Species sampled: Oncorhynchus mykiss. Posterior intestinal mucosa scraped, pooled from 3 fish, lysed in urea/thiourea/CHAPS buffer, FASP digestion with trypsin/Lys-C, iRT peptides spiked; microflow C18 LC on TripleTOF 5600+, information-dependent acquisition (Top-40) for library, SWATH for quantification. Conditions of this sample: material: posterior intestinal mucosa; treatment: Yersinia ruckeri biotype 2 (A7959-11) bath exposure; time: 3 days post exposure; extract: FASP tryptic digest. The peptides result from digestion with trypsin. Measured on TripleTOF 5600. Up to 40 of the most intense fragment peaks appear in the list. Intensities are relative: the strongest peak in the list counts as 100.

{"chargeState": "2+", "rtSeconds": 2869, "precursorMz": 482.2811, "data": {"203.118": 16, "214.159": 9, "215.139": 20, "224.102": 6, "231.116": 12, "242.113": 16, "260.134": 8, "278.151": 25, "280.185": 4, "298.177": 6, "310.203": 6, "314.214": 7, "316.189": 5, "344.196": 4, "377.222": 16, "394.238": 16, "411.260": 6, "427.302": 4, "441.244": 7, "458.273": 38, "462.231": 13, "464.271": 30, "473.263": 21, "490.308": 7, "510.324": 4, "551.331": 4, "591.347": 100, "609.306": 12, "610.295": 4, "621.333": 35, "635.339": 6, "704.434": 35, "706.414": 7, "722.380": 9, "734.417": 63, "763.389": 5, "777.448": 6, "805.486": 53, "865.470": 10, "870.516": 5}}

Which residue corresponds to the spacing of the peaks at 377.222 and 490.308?
The spacing comes out at 113.086. That corresponds to leucine or isoleucine (L/I), residue mass 113.084.

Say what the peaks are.
TI internal	215.14
VM internal	231.12
b3-H2O	242.11
y2	278.15
y3	377.22
y7-H2O(2+)	394.24
y4	490.31
y5	591.35
y6	704.43
y7	805.49

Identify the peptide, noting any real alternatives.
1) GTTITLVMK	confident

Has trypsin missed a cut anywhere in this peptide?
Count: 0.

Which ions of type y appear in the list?
y2, y3, y4, y5, y6 and y7.

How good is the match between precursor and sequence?
Calculated m/z 482.2808 implies an error of +0.6 ppm.

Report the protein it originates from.
Endoplasmin (A0A8C7VT06), residues 244 to 252; number of other genes with the same peptide: 10.